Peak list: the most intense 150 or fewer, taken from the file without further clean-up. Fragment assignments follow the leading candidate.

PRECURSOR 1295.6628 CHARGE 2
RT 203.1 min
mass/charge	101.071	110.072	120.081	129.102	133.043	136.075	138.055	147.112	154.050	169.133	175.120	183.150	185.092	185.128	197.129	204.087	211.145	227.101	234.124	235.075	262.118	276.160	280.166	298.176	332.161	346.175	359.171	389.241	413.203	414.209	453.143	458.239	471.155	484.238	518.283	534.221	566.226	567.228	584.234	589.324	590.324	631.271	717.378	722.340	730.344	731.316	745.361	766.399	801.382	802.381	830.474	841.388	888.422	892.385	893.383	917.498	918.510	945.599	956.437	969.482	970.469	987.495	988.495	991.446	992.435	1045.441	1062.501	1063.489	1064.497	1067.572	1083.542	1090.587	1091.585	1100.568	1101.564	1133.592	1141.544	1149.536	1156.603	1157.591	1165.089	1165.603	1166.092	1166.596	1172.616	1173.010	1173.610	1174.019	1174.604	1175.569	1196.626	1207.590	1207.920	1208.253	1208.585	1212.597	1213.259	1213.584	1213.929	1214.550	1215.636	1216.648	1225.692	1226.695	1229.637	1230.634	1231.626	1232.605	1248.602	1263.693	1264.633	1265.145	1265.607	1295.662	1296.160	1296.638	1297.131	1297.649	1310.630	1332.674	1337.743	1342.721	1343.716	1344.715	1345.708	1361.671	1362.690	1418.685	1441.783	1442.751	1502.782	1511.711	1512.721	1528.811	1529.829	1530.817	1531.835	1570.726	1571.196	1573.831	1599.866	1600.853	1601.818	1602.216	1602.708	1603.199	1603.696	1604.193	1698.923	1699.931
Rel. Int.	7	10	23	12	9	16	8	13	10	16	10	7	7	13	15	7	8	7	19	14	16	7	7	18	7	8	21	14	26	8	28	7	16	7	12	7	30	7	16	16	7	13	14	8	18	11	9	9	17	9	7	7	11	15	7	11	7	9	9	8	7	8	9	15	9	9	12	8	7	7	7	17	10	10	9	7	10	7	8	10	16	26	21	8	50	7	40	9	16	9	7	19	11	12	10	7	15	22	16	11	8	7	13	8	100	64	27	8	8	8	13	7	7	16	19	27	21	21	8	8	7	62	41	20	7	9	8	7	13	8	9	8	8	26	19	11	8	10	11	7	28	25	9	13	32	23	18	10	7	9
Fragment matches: 101.071 (Imm-Q) | 120.081 (Imm-F) | 129.102 (y(1)-H2O) | 147.112 (y(1)) | 234.124 (a(2)) | 262.118 (b(2)) | 276.160 (y(2)) | 280.166 (internal-PVT-H2O) | 298.176 (internal-PVT) | 359.171 (b(3)) | 389.241 (y(3)) | 413.203 (internal-PVTD) | 414.209 (internal-PVTD iso1) | 458.239 (b(4)) | 484.238 (internal-PVTDA) | 518.283 (y(4)) | 589.324 (y(5)) | 590.324 (y(5) iso1) | 717.378 (y(6)) | 745.361 (b(7)) | 830.474 (y(7)) | 892.385 (b(8)) | 893.383 (b(8) iso1) | 917.498 (y(8)) | 991.446 (b(9)) | 1062.501 (b(10)) | 1149.536 (b(11)) | 1156.603 (y(23)-NH3++) | 1165.089 (y(23)++) | 1172.616 (y(11)) | 1173.610 (y(11) iso1) | 1174.604 (y(11) iso2) | 1212.597 (y(12)-NH3) | 1229.637 (y(12)) | 1230.634 (y(12) iso1) | 1248.602 (b(12)) | 1295.662 (p++) | 1296.160 (p++ iso1) | 1342.721 (y(13)) | 1343.716 (y(13) iso1) | 1344.715 (y(13) iso2) | 1345.708 (y(13) iso3) | 1361.671 (b(13)) | 1418.685 (b(14)) | 1441.783 (y(14)) | 1528.811 (y(15)) | 1599.866 (y(16)) | 1698.923 (y(17)) | 1699.931 (y(17) iso1)
Best candidate: NFPVTDAM(ox)VASVLGPGTSLQAELEK, confident, 99%
Elemental formula: C113H184N28O39S | Theoretical neutral mass: 2589.2996 Da | Share of listed intensity explained: 43% | Protein: Polyunsaturated fatty acid lipoxygenase ALOX15B (ALOX15B, O15296) | Location: 260-284 | Species: Homo sapiens | Residues whose order the peaks leave open: N1-F2, T5-A7, P15-T17

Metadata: Taxonomy: Homo sapiens. Sample details: material: prostate tissue (FFPE); method: Super-SILAC spike-in, Q Exactive; extract: whole cell protein extract, FASP, SAX fractionated. Digest: trypsin. The spectra were recorded with HCD fragmentation.